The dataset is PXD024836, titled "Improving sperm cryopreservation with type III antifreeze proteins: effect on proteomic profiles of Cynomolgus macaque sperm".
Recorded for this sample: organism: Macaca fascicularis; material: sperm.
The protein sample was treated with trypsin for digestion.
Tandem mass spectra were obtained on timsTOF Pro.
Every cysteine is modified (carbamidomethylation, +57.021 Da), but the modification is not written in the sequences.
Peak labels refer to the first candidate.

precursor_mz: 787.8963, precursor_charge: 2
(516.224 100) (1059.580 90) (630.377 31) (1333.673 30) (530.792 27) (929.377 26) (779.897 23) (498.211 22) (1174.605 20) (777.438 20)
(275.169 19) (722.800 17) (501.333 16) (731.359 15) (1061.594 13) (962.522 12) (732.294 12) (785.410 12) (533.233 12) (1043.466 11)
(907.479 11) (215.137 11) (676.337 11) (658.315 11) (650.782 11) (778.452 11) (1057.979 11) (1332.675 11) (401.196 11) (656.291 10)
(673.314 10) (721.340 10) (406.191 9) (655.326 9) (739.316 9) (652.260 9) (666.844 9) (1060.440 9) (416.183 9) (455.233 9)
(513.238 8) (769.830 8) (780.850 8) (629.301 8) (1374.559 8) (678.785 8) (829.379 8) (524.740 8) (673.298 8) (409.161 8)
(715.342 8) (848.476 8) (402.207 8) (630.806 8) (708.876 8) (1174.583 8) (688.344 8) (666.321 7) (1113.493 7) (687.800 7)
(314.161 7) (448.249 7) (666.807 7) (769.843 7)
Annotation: 275.17: y2, 501.33: y4, 630.38: y5, 777.44: y6, 848.48: y7, 962.52: y8, 1059.58: y9, 1174.61: y10, 1332.68: y12, 666.84: y12^2, 731.36: y13^2, 401.20: b4, 516.22: b5, 658.32: y12-NH3^2, 498.21: b5-H2O, 215.14: a2
Proposed peptide: LEASDPNAFELIQK, probability 0.99
Mods: none
Formula: C70H111N17O24
Precursor error: -13.2 ppm
Explained intensity: 44%
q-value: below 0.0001
Precursor neutral mass: 1573.778 Da
Stretches of unproven order: A3-S4, Q13-K14